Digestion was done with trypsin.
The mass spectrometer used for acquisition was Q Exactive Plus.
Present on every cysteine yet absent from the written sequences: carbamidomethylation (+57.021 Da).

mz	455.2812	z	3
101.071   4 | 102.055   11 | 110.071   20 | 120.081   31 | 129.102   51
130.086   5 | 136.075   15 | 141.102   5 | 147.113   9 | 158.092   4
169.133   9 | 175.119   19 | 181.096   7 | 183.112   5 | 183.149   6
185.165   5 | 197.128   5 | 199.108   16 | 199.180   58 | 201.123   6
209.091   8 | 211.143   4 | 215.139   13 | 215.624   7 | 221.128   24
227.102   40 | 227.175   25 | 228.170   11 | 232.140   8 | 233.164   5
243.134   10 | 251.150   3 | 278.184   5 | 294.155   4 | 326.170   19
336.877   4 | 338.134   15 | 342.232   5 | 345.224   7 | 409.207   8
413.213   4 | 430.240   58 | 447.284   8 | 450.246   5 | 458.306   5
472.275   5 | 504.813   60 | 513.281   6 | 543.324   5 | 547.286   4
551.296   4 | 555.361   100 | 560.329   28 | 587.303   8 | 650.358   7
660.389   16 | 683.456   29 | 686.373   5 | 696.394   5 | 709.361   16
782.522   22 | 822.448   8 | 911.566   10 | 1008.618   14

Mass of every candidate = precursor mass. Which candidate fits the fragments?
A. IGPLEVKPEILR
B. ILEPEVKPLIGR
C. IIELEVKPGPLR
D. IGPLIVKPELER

The answer is B. Count the b and y ions that match: 1 for A, 13 for B, 4 for C and 1 for D.

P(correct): 99%
Identified fragments: E immonium (102.06), y1-17 (158.09), y1 (175.12), int(PL-28) (183.15), int(EP-28) (199.11), a2 (199.18), int(EP-18) (209.09), int(PL) (211.14), int(LE-28) (215.14), int(EP) (227.10), b2 (227.18), int(VK) (228.17), y2 (232.14), int(LE) (243.13), y5(2+) (278.18), int(PEV) (326.17), y9(3+) (336.88), y6(2+) (342.23), y3 (345.22), y8-18(2+) (447.28), y4 (458.31), y9(2+) (504.81), y5 (555.36), y10-18(2+) (560.33), y6 (683.46), y7 (782.52), y8 (911.57), y9 (1008.62)